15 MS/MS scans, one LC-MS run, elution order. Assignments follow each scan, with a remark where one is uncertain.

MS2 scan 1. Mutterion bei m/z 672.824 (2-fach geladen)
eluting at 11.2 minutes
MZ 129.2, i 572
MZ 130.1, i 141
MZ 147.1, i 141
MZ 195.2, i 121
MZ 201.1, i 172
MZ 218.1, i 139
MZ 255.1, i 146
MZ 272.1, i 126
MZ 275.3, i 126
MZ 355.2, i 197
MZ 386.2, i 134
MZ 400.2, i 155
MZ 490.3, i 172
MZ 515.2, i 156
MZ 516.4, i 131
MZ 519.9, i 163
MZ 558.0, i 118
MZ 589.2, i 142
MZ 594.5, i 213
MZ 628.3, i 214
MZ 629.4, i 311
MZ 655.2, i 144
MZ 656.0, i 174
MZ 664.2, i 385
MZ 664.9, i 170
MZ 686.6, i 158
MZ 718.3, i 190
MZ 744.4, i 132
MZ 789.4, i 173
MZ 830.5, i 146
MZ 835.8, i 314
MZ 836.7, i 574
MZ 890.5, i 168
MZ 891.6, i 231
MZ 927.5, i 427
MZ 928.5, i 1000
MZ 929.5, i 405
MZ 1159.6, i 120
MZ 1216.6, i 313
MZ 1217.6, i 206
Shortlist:
* KGCQPSDIENPR selected as M+1 (prob. 0.99)
Molecular formula: C54H90N18O20S; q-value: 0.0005; Source protein: Integrin beta-1 (Itgb1, P09055); Location: 73-84; Species: Mus musculus
Fragment assignments: 386.2 -> y3 +NPR; 515.2 -> y4 +E; 628.3 -> y5 +I; 830.5 -> y7 +SD; 927.5 -> y8 +P; 255.1 -> y2-17; 400.2 -> b4-17; 272.1 -> y2 or b3-17; 664.2 -> p-17^2

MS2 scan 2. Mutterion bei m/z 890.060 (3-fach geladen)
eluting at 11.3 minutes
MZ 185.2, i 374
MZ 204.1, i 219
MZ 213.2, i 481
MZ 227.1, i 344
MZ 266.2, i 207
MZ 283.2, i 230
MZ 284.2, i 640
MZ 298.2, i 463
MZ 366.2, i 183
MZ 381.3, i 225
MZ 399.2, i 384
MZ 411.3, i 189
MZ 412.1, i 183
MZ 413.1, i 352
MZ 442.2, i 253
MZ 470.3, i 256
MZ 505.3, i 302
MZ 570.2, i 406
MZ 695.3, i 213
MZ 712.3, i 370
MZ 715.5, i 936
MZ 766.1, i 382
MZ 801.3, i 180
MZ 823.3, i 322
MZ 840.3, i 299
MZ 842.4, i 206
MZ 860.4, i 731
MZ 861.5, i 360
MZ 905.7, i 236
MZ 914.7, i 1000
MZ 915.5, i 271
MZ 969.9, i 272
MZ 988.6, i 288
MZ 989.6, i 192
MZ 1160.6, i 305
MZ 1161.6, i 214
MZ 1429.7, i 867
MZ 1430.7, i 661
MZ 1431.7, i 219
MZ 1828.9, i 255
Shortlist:
* DPAEGNGAQPEATPGDGDKPEETQEK selected as M+1 (prob. 0.90)
Molecular formula: C108H167N31O48; Source protein: Neutral alpha-glucosidase AB (Ganab, Q8BHN3); Location: 192-217; Species: Mus musculus
Fragment assignments: 505.3 -> y4; 860.4 -> y7 +PEE; 988.6 -> y8 +K; 1160.6 -> y10 +GD; 1429.7 -> y13 +PGD; 715.5 -> y13^2; 766.1 -> y14^2 +T; 801.3 -> y15^2 +A; 914.7 -> y17^2 +PE; 213.2 -> b2 +DP; 284.2 -> b3 +A; 413.1 -> b4 +E; 470.3 -> b5 +G; 712.3 -> b8 +NGA; 842.4 -> y7-18; 905.7 -> y17-18^2; 266.2 -> b3-18; 695.3 -> b8-17; 823.3 -> b9-17; 185.2 -> a2; 442.2 -> a5; 840.3 -> b9 or b18^2; 969.9 -> y18-18^2 or y18-17^2; 861.5 -> y7 isotope; 989.6 -> y8 isotope; 1161.6 -> y10 isotope; 1430.7 -> y13 isotope

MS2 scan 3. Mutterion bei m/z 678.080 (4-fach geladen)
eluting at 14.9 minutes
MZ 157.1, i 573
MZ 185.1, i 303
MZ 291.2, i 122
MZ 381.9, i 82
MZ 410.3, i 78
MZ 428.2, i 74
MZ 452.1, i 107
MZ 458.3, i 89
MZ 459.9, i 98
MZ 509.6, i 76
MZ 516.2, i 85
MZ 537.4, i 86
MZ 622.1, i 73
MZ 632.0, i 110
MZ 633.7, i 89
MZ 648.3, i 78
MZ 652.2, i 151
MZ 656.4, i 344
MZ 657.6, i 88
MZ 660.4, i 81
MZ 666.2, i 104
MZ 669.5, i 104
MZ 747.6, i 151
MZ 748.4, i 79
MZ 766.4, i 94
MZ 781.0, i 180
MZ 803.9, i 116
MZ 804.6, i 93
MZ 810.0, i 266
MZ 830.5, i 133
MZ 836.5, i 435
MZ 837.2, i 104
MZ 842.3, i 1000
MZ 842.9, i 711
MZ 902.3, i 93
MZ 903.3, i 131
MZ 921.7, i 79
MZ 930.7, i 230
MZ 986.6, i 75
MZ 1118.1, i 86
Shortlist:
* SPPSAGSHQGPVIYAQLDHSGGHHSGK selected as M+1 (prob. 0.98)
Molecular formula: C116H174N38O38; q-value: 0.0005; Source protein: Myelin protein zero-like protein 1 (Mpzl1, Q3TEW6); Location: 229-255; Species: Mus musculus
Fragment assignments: 291.2 -> y3 +SGK; 428.2 -> y4 +H; 766.4 -> y8; 509.6 -> y10^2 +DH; 666.2 -> y13^2 +AQL; 747.6 -> y14^2 +Y; 803.9 -> y15^2 +I; 902.3 -> y17^2 +PV; 930.7 -> y18^2 +G; 810.0 -> y24^3; 842.3 -> y25^3 +P; 185.1 -> b2 +SP; 648.3 -> b19^3; 410.3 -> y4-18; 921.7 -> y18-18^2; 986.6 -> b11-17; 837.2 -> b17-18^2; 157.1 -> a2; 903.3 -> y9 or b18^2

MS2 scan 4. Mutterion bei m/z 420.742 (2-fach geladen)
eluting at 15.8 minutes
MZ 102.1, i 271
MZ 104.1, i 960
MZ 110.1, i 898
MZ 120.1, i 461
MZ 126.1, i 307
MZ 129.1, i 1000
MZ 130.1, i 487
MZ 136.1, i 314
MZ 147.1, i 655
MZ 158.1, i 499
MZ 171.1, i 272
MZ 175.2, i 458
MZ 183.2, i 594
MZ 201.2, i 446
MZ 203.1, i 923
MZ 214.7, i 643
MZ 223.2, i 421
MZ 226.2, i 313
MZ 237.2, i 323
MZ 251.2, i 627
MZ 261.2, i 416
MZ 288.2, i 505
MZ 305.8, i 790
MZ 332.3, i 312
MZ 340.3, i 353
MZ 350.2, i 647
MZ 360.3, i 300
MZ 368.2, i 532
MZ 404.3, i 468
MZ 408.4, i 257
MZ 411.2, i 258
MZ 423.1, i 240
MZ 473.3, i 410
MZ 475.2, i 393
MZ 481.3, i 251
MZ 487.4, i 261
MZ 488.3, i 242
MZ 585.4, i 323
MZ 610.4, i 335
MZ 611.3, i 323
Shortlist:
* MVHLVNK (prob. 0.99)
Molecular formula: C37H65N11O9S; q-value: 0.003; Source protein: CD44 antigen (Cd44, P15379); Location: 745-751; Species: Mus musculus
Fragment assignments: 147.1 -> y1 +K; 261.2 -> y2 +N; 360.3 -> y3 +V; 473.3 -> y4 +L; 237.2 -> y4^2; 610.4 -> y5 +H; 305.8 -> y5^2; 368.2 -> b3 +MVH; 481.3 -> b4 +L; 129.1 -> y1-18; 350.2 -> b3-18; 203.1 -> a2; 340.3 -> a3; 110.1 -> immonium H

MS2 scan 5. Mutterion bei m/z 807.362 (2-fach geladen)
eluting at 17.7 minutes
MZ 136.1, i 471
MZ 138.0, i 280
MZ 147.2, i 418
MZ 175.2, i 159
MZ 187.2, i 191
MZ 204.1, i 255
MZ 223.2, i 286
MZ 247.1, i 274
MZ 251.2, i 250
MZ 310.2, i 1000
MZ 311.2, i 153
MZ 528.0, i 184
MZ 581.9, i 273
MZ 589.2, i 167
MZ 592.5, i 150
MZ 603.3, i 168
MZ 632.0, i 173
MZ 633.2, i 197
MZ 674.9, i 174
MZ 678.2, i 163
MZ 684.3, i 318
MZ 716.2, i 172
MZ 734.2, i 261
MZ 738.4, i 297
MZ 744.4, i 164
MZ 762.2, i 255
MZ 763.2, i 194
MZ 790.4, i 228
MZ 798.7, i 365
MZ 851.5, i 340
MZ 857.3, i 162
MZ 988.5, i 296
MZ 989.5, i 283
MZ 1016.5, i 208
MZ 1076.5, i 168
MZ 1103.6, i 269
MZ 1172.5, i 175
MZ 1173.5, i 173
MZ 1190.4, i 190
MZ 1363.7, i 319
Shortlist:
* MDTCSSHLNNSIYK selected as M+1 (prob. 0.99)
Molecular formula: C66H105N19O24S2; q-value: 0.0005; Source protein: Proteinase-activated receptor 1 (F2r, P30558); Location: 413-426; Species: Mus musculus
Fragment assignments: 147.2 -> y1 +K; 310.2 -> y2 +Y; 738.4 -> y6; 851.5 -> y7 +L; 988.5 -> y8 +H; 581.9 -> y10^2 +SS; 684.3 -> y12^2 +TC; 247.1 -> b2 +MD; 762.2 -> b7; 1103.6 -> b10 +LNN; 1190.4 -> b11 +S; 674.9 -> y12-18^2; 744.4 -> b7-18; 1172.5 -> b11-18; 798.7 -> p-17^2; 136.1 -> immonium Y

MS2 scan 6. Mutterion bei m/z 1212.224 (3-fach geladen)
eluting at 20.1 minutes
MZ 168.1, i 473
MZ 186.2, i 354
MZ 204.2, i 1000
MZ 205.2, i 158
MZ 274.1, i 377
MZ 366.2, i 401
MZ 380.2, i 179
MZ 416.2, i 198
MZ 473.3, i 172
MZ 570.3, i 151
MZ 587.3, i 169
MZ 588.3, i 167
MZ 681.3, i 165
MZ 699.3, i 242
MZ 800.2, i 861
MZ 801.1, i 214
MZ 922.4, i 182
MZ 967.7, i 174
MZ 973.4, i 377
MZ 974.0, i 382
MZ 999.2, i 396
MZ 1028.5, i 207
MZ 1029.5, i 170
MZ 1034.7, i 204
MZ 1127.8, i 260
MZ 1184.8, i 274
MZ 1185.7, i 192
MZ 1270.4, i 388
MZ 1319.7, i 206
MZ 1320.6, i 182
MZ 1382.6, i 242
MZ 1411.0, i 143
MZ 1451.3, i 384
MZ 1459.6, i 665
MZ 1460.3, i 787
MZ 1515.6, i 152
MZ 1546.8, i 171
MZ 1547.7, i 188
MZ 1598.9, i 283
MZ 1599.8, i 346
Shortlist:
* SGIGTGDEPGPQGLN[Deamidated]GEAGPEDPSRETPSQENGPTAK (prob. 0.50)
* SGIGTGDEPGPQGLNGEAGPEDPSRETPSQENGPTAK selected as M+1 (prob. 0.15)
* SGIGTGDEPGPQGLNGEAGPEDPSRETPSQ[Deamidated]ENGPTAK (prob. 0.15)
Fragment assignments (first sequence): 587.3 -> y6; 1028.5 -> y10; 1598.9 -> y15; 800.2 -> y15^2; 999.2 -> y19^2; 1034.7 -> y20^2 +A; 1127.8 -> y22^2 +GE; 1270.4 -> y25^2 +GLN[Deamidated]; 1382.6 -> y27^2 +PQ; 1411.0 -> y28^2 +G; 1459.6 -> y29^2 +P; 973.4 -> y29^3; 416.2 -> y4 or b5; 473.3 -> y5 or b6; 570.3 -> b7-18 or y6-17; 699.3 -> b8-18 or y7-17; 922.4 -> y27^3 or y17^2; 1029.5 -> y10 isotope; 1599.8 -> y15 isotope

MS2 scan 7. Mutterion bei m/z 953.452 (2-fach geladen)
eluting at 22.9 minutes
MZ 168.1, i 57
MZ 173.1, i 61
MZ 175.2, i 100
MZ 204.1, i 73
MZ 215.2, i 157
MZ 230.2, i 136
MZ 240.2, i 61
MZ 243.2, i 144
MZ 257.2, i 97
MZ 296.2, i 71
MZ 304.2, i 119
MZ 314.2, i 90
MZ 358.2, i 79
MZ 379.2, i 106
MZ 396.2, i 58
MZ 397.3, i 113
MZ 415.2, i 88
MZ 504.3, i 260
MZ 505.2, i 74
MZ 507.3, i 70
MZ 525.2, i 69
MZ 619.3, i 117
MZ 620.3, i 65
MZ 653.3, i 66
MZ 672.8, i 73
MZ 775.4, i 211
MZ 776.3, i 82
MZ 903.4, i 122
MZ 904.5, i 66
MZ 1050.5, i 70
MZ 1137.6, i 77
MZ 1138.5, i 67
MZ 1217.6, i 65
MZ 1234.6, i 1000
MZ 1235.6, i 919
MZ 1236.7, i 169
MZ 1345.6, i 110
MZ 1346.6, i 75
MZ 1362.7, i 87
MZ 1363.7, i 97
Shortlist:
* ELATQQPSFQGVDAEER selected as M+1 (prob. 0.98)
Molecular formula: C80H125N23O31; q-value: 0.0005; Source protein: Leucine-rich repeat-containing protein 66 (Lrrc66, Q8K0B3); Location: 630-646; Species: Mus musculus
Fragment assignments: 175.2 -> y1 +R; 304.2 -> y2 +E; 504.3 -> y4 +AE; 619.3 -> y5 +D; 775.4 -> y7 +GV; 903.4 -> y8 +Q; 1050.5 -> y9 +F; 1137.6 -> y10 +S; 1234.6 -> y11 +P; 1362.7 -> y12 +Q; 243.2 -> b2 +EL; 314.2 -> b3 +A; 415.2 -> b4 +T; 1217.6 -> y11-17; 1345.6 -> y12-17; 672.8 -> y12-18^2; 296.2 -> b3-18; 397.3 -> b4-18; 525.2 -> b5-18; 653.3 -> b6-18; 215.2 -> a2; 505.2 -> y4 isotope; 776.3 -> y7 isotope; 904.5 -> y8 isotope; 1138.5 -> y10 isotope; 1235.6 -> y11 isotope; 1346.6 -> y12-17 isotope

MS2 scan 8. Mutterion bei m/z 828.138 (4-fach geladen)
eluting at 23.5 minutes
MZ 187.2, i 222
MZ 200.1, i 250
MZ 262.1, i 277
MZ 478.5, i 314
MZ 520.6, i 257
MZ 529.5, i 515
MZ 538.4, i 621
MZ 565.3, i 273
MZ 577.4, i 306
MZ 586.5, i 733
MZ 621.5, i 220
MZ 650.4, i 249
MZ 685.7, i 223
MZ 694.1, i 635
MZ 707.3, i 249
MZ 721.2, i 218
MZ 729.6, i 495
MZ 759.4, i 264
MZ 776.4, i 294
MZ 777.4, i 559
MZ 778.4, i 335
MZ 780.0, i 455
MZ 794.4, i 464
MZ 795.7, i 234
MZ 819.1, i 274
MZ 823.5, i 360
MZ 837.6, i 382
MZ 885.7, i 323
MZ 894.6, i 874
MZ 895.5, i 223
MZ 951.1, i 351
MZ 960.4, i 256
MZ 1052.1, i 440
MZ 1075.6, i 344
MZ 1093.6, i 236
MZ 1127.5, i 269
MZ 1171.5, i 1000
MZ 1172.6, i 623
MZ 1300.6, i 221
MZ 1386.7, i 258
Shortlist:
* QLGAHSLSPTTLSDINDTASGAPNHEESSESR selected as M+1 (prob. 0.95)
Molecular formula: C134H214N42O56; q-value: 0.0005; Source protein: Macrophage-stimulating protein receptor (Mst1r, Q62190); Location: 990-1021; Species: Mus musculus
Fragment assignments: 262.1 -> y2 +SR; 565.3 -> y5 +SSE; 960.4 -> y8 +HEE; 1171.5 -> y10 +PN; 586.5 -> y10^2; 650.4 -> y12^2 +GA; 1386.7 -> y13 +S; 780.0 -> y15^2 +TA; 837.6 -> y16^2 +D; 894.6 -> y17^2 +N; 951.1 -> y18^2 +I; 1052.1 -> y20^2 +SD; 707.3 -> b7; 794.4 -> b8 +S; 1093.6 -> b11 +PTT; 776.4 -> b8-18; 777.4 -> b8-17; 1075.6 -> b11-18; 694.1 -> y6 or y13^2; 778.4 -> b8-17 isotope; 1172.6 -> y10 isotope

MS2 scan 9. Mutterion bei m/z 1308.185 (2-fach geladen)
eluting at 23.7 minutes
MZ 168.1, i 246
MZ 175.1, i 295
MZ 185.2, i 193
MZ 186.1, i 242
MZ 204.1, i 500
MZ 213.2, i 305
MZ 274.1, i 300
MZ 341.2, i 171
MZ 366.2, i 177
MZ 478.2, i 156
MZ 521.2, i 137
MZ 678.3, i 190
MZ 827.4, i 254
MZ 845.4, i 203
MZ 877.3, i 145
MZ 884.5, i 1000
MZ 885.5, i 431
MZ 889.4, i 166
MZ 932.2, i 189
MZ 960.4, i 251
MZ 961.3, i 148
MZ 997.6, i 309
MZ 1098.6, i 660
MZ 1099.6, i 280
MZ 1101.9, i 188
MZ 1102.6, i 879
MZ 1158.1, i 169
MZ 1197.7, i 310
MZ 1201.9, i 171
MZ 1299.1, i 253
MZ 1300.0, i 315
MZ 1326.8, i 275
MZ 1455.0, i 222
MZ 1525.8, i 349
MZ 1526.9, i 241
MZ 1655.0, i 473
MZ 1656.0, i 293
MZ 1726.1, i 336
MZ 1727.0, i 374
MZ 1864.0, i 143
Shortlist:
* VIAQPENHAEAQEVTIGPQSVAVAR selected as M+1 (prob. 0.98)
Molecular formula: C112H184N34O38; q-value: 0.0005; Source protein: Nectin-2 (Nectin2, P32507); Location: 149-173; Species: Mus musculus
Fragment assignments: 175.1 -> y1 +R; 827.4 -> y8; 884.5 -> y9 +G; 997.6 -> y10 +I; 1098.6 -> y11 +T; 1197.7 -> y12 +V; 1326.8 -> y13 +E; 1455.0 -> y14 +Q; 1525.8 -> y15 +A; 1655.0 -> y16 +E; 1726.1 -> y17 +A; 932.2 -> y18^2 +H; 1101.9 -> y21^2 +PEN; 1201.9 -> y23^2 +AQ; 213.2 -> b2 +VI; 889.4 -> b8; 960.4 -> b9 +A; 185.2 -> a2; 885.5 -> y9 isotope; 961.3 -> b9 isotope; 1099.6 -> y11 isotope; 1526.9 -> y15 isotope; 1656.0 -> y16 isotope; 1727.0 -> y17 isotope

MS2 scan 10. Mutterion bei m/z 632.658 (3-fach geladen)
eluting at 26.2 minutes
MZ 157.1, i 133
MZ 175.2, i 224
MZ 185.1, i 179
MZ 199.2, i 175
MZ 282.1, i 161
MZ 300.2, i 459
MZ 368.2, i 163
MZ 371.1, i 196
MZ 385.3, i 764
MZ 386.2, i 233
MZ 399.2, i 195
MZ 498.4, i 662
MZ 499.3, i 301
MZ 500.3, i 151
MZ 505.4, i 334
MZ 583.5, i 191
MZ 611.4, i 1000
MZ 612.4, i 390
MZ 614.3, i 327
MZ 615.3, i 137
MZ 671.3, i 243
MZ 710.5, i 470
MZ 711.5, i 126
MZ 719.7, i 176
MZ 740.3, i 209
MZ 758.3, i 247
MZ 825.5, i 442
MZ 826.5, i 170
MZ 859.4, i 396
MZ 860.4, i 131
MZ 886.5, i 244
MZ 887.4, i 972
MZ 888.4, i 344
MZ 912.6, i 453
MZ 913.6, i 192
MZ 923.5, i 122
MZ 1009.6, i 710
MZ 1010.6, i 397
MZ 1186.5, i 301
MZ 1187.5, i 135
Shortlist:
* RGGNNN[Deamidated]GSEPSDVIIPLR (prob. 0.60)
* RGGN[Deamidated]NNGSEPSDVIIPLR (prob. 0.20)
* RGGNN[Deamidated]NGSEPSDVIIPLR (prob. 0.15)
Source protein: Ephrin-B2 (Efnb2, P52800); Location: 280-297; Species: Mus musculus
Fragment assignments (first sequence): 175.2 -> y1 +R; 385.3 -> y3 +PL; 498.4 -> y4 +I; 611.4 -> y5 +I; 710.5 -> y6 +V; 825.5 -> y7 +D; 912.6 -> y8 +S; 1009.6 -> y9 +P; 505.4 -> y9^2; 614.3 -> b6; 671.3 -> b7 +G; 758.3 -> b8 +S; 887.4 -> b9 +E; 1186.5 -> b12 +PSD; 157.1 -> y1-18; 740.3 -> b8-18; 368.2 -> y3-17 or b4-17; 386.2 -> y3 isotope; 612.4 -> y5 isotope; 615.3 -> b6 isotope; 711.5 -> y6 isotope; 826.5 -> y7 isotope; 888.4 -> b9 isotope; 913.6 -> y8 isotope; 1010.6 -> y9 isotope; 1187.5 -> b12 isotope

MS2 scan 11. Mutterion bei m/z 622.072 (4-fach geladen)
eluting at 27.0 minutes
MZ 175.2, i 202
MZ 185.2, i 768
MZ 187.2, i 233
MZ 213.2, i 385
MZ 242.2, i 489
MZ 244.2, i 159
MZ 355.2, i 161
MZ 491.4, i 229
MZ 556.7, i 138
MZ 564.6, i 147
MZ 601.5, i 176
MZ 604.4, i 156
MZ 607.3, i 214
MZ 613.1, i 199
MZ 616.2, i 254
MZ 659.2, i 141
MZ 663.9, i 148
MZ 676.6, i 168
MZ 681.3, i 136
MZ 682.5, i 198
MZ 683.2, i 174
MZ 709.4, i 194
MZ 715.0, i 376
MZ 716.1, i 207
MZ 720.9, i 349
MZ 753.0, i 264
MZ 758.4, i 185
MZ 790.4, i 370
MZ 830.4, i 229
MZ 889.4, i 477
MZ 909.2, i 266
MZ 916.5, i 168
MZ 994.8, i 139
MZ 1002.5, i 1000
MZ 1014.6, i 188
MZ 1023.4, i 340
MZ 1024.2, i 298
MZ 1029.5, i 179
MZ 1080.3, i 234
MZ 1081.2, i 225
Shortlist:
* LVINGGNGTVEDRKPSELN[Deamidated]GEASK (prob. 0.10)
* LVINGGN[Deamidated]GTVEDRKPSELNGEASK (prob. 0.10)
* LVINGGNGTVEDRKPSELNGEASK selected as M+1 (prob. 0.10)
* LVIN[Deamidated]GGNGTVEDRKPSELNGEASK (prob. 0.05)
Fragment assignments (first sequence): 491.4 -> y5; 659.2 -> y12^2; 1023.4 -> y20^2; 720.9 -> y21^3 +N; 758.4 -> y22^3 +I; 213.2 -> b2 +LV; 185.2 -> a2; 830.4 -> y15^2 or y8-18; 1014.6 -> y10-18 or y20-18^2

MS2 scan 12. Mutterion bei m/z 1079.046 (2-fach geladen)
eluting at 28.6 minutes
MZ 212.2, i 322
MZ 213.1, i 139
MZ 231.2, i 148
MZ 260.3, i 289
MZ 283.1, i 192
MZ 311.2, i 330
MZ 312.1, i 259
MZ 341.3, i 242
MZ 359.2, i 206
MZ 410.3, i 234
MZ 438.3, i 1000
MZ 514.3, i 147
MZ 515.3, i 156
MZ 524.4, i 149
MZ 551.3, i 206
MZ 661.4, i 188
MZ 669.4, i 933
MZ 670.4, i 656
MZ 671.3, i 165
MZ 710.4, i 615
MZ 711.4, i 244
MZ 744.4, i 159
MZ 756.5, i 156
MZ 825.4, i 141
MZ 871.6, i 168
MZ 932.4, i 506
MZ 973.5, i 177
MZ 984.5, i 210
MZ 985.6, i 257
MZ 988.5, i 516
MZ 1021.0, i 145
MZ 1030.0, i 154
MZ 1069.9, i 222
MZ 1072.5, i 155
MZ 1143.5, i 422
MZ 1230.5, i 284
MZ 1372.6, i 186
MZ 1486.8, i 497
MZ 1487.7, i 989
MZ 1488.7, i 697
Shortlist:
* DRWGQEVISGNEDPGGVVLK selected as M+2 (prob. 0.75)
* DRWGQEVISGN[Deamidated]EDPGGVVLK selected as M+1 (prob. 0.15)
Source protein: Epithelial discoidin domain-containing receptor 1 (Ddr1, Q03146); Location: 135-154; Species: Mus musculus
Fragment assignments (first sequence): 260.3 -> y2 +LK; 359.2 -> y3 +V; 669.4 -> y7; 514.3 -> y10^2 +NED; 515.3 -> b4; 871.6 -> b7 +QEV; 984.5 -> b8 +I; 1486.8 -> b13; 341.3 -> y3-18; 744.4 -> a6; 1069.9 -> p-17^2

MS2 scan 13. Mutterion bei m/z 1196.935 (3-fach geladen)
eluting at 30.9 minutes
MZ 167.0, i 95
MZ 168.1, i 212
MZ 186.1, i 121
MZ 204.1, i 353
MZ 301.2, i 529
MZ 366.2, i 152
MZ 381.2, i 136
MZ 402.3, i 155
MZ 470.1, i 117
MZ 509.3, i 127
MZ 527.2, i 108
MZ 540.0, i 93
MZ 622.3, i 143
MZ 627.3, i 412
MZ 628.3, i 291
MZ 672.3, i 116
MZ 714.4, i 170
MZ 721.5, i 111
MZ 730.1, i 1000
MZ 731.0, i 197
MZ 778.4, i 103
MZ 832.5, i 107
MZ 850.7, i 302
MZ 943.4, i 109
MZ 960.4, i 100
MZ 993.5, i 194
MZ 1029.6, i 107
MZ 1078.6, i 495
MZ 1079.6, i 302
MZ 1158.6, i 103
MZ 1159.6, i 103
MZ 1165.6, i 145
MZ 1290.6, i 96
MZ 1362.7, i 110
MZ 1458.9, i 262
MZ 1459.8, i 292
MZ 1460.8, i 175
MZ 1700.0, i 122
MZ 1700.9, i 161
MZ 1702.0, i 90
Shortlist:
* AM[Oxidation]VADNSVGDIESPVTPSTPGSPPVSPGPLSPGATPGK selected as M+2 (prob. 0.50)
* AMVADNSVGDIESP[Oxidation]VTPSTPGSPPVSPGPLSPGATPGK selected as M+2 (prob. 0.25)
* AMVADNSVGDIESPVTP[Oxidation]STPGSPPVSPGPLSPGATPGK selected as M+2 (prob. 0.05)
* AM[Oxidation]VADN[Deamidated]SVGDIESPVTPSTPGSPPVSPGPLSPGATPGK selected as M+1 (prob. 0.05)
Source protein: RELT-like protein 1 (Rell1, Q8K2J7); Location: 137-174; Species: Mus musculus
Fragment assignments (first sequence): 204.1 -> y2 +GK; 301.2 -> y3 +P; 402.3 -> y4 +T; 627.3 -> y7 +PGA; 714.4 -> y8 +S; 1078.6 -> y12; 540.0 -> y12^2; 1165.6 -> y13 +S; 1458.9 -> y16 +PPV; 730.1 -> y16^2; 1700.0 -> y19 +PGS; 850.7 -> y19^2; 186.1 -> y2-18; 1079.6 -> y12 isotope; 1459.8 -> y16 isotope

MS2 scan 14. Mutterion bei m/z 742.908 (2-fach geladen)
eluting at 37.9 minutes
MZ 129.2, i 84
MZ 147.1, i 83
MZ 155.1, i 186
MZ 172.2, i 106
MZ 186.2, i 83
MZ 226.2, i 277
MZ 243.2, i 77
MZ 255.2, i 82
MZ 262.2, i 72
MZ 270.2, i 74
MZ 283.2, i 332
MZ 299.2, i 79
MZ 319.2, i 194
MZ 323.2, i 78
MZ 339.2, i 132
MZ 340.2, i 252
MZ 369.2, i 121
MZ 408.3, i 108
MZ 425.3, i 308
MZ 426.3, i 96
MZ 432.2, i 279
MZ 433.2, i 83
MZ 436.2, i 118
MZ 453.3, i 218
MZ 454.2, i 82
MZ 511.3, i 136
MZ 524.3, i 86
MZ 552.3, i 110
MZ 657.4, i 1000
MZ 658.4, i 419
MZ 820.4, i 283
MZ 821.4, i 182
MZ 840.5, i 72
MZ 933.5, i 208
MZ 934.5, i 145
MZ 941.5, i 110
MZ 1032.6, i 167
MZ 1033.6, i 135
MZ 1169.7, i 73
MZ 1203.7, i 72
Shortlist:
* PGQGLVLYPQIGDK (prob. 0.99)
Molecular formula: C68H109N17O20; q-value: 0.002; Source protein: Ephrin-B2 (Efnb2, P52800); Location: 47-60; Species: Mus musculus
Fragment assignments: 147.1 -> y1 +K; 262.2 -> y2 +D; 319.2 -> y3 +G; 432.2 -> y4 +I; 657.4 -> y6 +PQ; 820.4 -> y7 +Y; 933.5 -> y8 +L; 1032.6 -> y9 +V; 155.1 -> b2 +PG; 283.2 -> b3 +Q; 340.2 -> b4 +G; 453.3 -> b5 +L; 552.3 -> b6 +V; 129.2 -> y1-18; 323.2 -> b4-17; 436.2 -> b5-17; 255.2 -> a3; 425.3 -> a5; 524.3 -> a6; 433.2 -> y4 isotope; 454.2 -> b5 isotope; 658.4 -> y6 isotope; 821.4 -> y7 isotope; 934.5 -> y8 isotope; 1033.6 -> y9 isotope

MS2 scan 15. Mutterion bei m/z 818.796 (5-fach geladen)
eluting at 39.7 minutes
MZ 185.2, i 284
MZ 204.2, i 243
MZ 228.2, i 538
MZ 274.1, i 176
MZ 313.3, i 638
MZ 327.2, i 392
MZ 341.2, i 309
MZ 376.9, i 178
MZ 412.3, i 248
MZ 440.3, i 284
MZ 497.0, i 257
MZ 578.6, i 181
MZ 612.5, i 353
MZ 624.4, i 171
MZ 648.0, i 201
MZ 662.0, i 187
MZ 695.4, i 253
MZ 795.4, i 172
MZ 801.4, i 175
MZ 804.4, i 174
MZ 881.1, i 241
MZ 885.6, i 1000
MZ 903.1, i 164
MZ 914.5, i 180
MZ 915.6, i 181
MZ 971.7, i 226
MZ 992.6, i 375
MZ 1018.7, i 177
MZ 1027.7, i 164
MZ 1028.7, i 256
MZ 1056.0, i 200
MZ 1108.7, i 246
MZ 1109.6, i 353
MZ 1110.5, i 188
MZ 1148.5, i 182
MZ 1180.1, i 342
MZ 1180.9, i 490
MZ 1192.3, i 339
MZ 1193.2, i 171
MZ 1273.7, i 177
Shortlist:
* LGGIVLPNDGQCHLEN[Deamidated]NVYTMSHYYDYPSIAHLVQK (prob. 0.20)
* LGGIVLPNDGQCHLENN[Deamidated]VYTMSHYYDYPSIAHLVQK (prob. 0.20)
* LGGIVLPN[Deamidated]DGQCHLENNVYTMSHYYDYPSIAHLVQK (prob. 0.20)
* LGGIVLPNDGQ[Deamidated]CHLENNVYTMSHYYDYPSIAHLVQK (prob. 0.10)
Fragment assignments (first sequence): 624.4 -> y5; 695.4 -> y6 +A; 992.6 -> y9 +PSI; 497.0 -> y9^2; 578.6 -> y10^2 +Y; 1108.7 -> y18^2; 1109.6 -> y28^3; 1180.1 -> y30^3 +PN; 228.2 -> b3 +LGG; 341.2 -> b4 +I; 440.3 -> b5 +V; 412.3 -> a5

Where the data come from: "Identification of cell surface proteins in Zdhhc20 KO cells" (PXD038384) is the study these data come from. Sample species: Mus musculus. Sample details: material: pancreatic cancer cells; genotype: wild type (parental); extract: cell surface biotinylation enrichment. Protein digestion was performed with trypsin. Tandem mass spectra were obtained on Orbitrap Fusion Lumos by means of HCD fragmentation. Fragments were measured at unit resolution, so match them within 0.5 m/z.